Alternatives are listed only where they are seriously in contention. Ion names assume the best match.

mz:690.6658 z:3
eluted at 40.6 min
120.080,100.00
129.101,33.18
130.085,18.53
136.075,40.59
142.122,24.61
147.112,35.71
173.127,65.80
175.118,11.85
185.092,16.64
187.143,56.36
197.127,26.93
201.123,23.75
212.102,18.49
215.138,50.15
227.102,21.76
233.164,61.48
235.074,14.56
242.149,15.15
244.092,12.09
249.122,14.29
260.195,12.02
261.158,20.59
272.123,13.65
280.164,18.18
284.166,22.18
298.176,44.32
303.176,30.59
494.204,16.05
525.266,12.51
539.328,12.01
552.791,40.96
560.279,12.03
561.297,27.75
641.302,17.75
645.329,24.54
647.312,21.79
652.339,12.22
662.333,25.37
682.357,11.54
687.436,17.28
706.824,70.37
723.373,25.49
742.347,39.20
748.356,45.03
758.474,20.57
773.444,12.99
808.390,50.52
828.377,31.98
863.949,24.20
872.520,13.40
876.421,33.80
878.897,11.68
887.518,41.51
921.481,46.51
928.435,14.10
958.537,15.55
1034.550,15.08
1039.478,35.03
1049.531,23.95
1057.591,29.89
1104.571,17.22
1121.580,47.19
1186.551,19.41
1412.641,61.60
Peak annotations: 120.08 -> immonium F, 129.10 -> y1-H2O, 130.09 -> y1-NH3, 136.08 -> immonium Y, 147.11 -> y1, 173.13 -> int TV-CO, 187.14 -> a2, 197.13 -> b2-H2O, 201.12 -> int TV, 215.14 -> b2, 227.10 -> int PE, 244.09 -> int GDA, 272.12 -> int VGD, 284.17 -> y2, 298.18 -> b3-H2O, 560.28 -> y4, 647.31 -> y5, 706.82 -> y11^2+, 742.35 -> y12^2+, 748.36 -> y6, 828.38 -> y14^2+, 876.42 -> y7, 928.44 -> y16^2+, 1039.48 -> y8, 1186.55 -> y9, 1412.64 -> y11
Plausible peptides: {"ITTVGDAPEFYQTSFEHK": "99%"}
Molecular formula: C94H136N22O31 | Theoretical neutral mass: 2068.9742 Da | Matched intensity: 52% | Cleavages seen: 12 of 17 | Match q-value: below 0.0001 | Measured neutral mass: 2068.976 Da | Order not shown by the fragments: I1-T2, T3-V4, G5-D6, P8-E9, F15-E16

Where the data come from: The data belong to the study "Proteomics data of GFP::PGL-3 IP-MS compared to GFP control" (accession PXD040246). The analysed material came from Caenorhabditis elegans. Experimental condition: material: embryos; treatment: heat stress (26 °C); extract: GFP-Trap immunoprecipitation. Cleaved with trypsin. Instrument = Orbitrap Exploris 480; fragmentation = HCD.